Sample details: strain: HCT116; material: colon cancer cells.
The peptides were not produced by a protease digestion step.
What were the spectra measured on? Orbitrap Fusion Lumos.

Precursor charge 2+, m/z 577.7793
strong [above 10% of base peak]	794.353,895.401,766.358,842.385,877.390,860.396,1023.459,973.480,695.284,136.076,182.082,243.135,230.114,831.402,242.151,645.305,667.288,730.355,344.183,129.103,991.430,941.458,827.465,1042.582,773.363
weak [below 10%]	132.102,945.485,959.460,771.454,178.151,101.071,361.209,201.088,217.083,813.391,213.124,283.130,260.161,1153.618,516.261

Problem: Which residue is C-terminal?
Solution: Leucine or isoleucine, L/I.

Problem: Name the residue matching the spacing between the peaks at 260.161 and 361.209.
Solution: That is a gap of 101.048, so it matches threonine (T) (residue mass 101.048).

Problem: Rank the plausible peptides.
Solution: DEM(ox)RFVTQI
Est. probability: 0.99

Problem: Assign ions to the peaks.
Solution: 101.071 [Q immonium], 132.102 [y1], 217.083 [a2], 230.114 [int. TQ], 242.151 [y2-H2O], 243.135 [y2-NH3], 260.161 [y2], 344.183 [y3-NH3], 361.209 [y3], 667.288 [a5], 695.284 [b5], 730.355 [b6-CH4SO], 766.358 [a6], 794.353 [b6], 831.402 [b7-CH4SO], 877.390 [b7-H2O], 895.401 [b7], 959.460 [b8-CH4SO], 1023.459 [b8]

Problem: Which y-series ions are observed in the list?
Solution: y1, y2 and y3.

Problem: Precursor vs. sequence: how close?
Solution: By calculation the m/z is 577.7792, which means an error of +0.2 ppm.

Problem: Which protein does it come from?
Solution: Protein Jumonji (JARID2, Q92833), residues 603 to 611.